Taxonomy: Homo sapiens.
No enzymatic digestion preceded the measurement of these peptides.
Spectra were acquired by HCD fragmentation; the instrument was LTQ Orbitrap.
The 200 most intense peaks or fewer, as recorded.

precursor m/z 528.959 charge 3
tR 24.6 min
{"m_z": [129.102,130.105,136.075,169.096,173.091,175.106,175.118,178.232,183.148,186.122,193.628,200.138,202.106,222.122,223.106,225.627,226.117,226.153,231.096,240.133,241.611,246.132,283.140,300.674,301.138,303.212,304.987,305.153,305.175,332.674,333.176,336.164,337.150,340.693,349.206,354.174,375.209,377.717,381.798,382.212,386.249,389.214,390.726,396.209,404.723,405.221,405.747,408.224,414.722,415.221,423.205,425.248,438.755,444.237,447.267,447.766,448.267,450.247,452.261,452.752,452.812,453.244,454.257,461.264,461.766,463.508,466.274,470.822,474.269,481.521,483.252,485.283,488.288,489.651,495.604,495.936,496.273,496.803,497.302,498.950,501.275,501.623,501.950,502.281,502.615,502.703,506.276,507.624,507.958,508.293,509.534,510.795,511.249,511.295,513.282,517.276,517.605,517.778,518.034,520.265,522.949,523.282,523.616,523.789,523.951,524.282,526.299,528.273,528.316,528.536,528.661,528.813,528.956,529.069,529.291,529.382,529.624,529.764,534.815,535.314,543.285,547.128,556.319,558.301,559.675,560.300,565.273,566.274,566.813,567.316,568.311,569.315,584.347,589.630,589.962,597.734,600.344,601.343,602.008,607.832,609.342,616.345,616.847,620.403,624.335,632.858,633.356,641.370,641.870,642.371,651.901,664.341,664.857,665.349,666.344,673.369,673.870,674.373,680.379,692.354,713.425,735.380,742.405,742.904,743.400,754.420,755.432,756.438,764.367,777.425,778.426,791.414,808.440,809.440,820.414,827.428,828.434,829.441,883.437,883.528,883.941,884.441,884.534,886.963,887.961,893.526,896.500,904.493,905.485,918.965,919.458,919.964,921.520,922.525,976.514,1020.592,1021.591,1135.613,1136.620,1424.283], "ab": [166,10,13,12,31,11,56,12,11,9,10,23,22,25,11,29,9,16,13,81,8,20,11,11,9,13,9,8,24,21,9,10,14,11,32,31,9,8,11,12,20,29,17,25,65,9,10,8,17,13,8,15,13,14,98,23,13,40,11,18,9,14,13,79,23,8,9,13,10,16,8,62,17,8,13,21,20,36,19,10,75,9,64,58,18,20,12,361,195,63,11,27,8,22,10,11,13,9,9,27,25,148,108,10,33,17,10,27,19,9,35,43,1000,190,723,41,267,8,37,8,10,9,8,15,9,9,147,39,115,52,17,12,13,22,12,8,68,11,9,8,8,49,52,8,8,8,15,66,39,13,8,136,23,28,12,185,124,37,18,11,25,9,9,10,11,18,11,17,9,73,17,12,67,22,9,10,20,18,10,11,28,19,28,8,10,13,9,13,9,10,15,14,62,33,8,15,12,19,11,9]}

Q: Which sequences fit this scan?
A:
1. [Gln->pyro-Glu]-QKNVRAQLVDM[Oxidation]KR (99%)

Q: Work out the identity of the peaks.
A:
| m/z | ion |
|---|---|
| 528.956 | prec^3 |
| 529.291 | prec^3 13C |
| 507.624 | prec-64^3 |
| 529.624 | prec^3 13C2 |
| 507.958 | prec-64^3 13C |
| 673.369 | y11^2 |
| 523.282 | prec-17^3 |
| 565.273 | y4 |
| 664.341 | y5 |
| 673.870 | y11^2 13C |
| 566.813 | y9^2 |
| 523.616 | prec-17^3 13C |
| 240.133 | b2 |
| 461.264 | b8^2 |
| 501.275 | y4-64 |
| 777.425 | y6 |
| 600.344 | y5-64 |
| 808.440 | b7 |
| 641.370 | y11-64^2 |
| 404.723 | b7^2 |
| 508.293 | prec-64^3 13C2 |
| 921.520 | b8 |
| 175.118 | y1 |
| 616.847 | y10^2 13C |
| 567.316 | y9^2 13C |
| 616.345 | y10^2 |
| 450.247 | y3 |
| 566.274 | y4 13C |
| 641.870 | y11-64^2 13C |
| 674.373 | y11^2 13C2 |
| 534.815 | y9-64^2 |
| 922.525 | b8 13C |
| 523.951 | prec-17^3 13C2 |
| 354.174 | b3 |
| 389.214 | y6^2 |
| 225.627 | y3^2 |
| 665.349 | y11-17^2 13C |
| 510.795 | b9^2 |
| 522.949 | prec-18^3 |
| 713.425 | y6-64 |
| 396.209 | b7-17^2 |
| 222.122 | b2-18 |
| 305.175 | b5^2 |
| 461.766 | b8^2 13C |
| 664.857 | y11-17^2 |
| 511.295 | b9^2 13C |
| 809.440 | b7 13C |
| 332.674 | y5^2 |
| 386.249 | y3-64 |
| 1135.613 | b10 |
| 452.752 | b8-17^2 |
| 680.379 | b6 |
| 778.426 | y6 13C |
| 568.311 | b10^2 |
| 524.282 | prec-17^3 13C3 |
| 425.248 | a4 |
| 558.301 | y9-17^2 |
| 1020.592 | b9 |
| 337.150 | b3-17 |
| 444.237 | y7-18^2 |
| 453.244 | b4 |
| 303.212 | y2 |
| 893.526 | a8 |
| 642.371 | y11-64^2 13C2 |
| 584.347 | y10-64^2 |
| 904.493 | b8-17 |
| 791.414 | b7-17 |
| 1021.591 | b9 13C |
| 1136.620 | b10 13C |
| 223.106 | b2-17 |
| 601.343 | y5-64 13C |
| 300.674 | y5-64^2 |
| 283.140 | y4^2 |
| 452.261 | b8-18^2 |
| 340.693 | b6^2 |
| 336.164 | b3-18 |
| 193.628 | y3-64^2 |
| 905.485 | y7 |
| 405.221 | b7^2 13C |
| 333.176 | y5^2 13C |
| 976.514 | y8 |
| 609.342 | b5 |
| 607.832 | y10-17^2 |
| 535.314 | y9-64^2 13C |

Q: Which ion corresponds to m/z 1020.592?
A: The peak at m/z 1020.592 comes from b9, that is, the first 9 residues (QKNVRAQLV), charge 1+.

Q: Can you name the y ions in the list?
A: y1, y2, y3, y4, y5, y6, y7, y8, y9, y10 and y11.